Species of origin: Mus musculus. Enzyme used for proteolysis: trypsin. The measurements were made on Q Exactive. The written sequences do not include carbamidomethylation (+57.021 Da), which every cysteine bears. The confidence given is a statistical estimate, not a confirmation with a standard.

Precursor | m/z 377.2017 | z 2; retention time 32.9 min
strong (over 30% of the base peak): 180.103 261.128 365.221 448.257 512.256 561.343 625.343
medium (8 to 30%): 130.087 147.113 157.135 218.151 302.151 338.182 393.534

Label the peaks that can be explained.
y1-NH3 = 130.087; y1 = 147.113; y2 = 218.151; LM[Oxidation] internal = 261.128; y3 = 365.221; y4-CH4SO = 448.257; y4 = 512.256; y5-CH4SO = 561.343; y5 = 625.343

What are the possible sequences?
GALM[Oxidation]FAK (prob. 0.99)

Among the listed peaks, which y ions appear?
y1, y2, y3, y4 and y5.

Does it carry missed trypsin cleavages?
There are none.